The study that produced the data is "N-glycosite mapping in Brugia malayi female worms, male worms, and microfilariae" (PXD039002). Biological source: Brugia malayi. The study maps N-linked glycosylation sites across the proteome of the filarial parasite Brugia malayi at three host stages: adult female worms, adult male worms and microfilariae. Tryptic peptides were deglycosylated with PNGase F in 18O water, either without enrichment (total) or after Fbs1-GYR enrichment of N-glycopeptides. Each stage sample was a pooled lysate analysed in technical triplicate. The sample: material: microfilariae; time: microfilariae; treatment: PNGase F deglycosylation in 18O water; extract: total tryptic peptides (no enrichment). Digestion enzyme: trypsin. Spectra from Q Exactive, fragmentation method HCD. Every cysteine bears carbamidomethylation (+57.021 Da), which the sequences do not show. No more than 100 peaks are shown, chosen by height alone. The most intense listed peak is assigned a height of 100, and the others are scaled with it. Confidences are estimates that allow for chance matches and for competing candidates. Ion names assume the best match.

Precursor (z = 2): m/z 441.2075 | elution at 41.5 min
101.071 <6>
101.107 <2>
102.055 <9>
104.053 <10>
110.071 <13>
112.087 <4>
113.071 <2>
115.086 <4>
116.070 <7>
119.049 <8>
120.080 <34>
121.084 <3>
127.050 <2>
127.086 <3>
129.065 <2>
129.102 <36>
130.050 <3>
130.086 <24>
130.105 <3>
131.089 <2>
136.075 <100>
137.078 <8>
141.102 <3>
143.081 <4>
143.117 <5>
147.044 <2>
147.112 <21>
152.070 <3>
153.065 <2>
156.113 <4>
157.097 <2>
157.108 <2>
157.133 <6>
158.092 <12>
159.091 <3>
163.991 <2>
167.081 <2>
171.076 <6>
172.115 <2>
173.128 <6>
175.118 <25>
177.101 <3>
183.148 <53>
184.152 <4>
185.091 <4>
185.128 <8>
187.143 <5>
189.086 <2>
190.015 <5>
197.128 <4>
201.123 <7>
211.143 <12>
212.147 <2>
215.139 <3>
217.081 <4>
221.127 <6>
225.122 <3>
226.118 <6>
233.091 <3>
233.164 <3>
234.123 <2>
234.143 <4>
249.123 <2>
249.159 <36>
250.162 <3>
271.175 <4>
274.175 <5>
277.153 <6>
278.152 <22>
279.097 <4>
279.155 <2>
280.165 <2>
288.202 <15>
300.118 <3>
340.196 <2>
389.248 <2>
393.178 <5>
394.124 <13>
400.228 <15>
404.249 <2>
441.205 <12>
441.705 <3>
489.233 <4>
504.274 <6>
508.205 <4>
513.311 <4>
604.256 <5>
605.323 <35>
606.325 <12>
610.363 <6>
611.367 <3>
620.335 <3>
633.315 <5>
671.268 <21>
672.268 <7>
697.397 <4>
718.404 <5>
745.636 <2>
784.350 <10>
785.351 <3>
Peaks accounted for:
y1 147.11
y2 278.15
y3 393.18
y4 508.21
y5 671.27
y6 784.35
b2 211.14
b4 489.23
b5 604.26
y1-H2O 129.10
y1-NH3 130.09
a2 183.15
precursor²⁺ 441.21
int(YDD) 394.12
imm K 101.11
imm M 104.05
imm Y 136.08
y1-H2O M+1 130.11
y1-NH3 M+1 131.09
imm Y M+1 137.08
a2 M+1 184.15
b2 M+1 212.15
y2 M+1 279.16
precursor²⁺ M+1 441.71
y5 M+1 672.27
y6 M+1 785.35
ID: PIYDDMK 99%
Modifications: none
Formula: C39H60N8O13S
Error: +0.4 ppm
Bond coverage: 6 of 6
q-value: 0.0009
Observed mass: 880.400 Da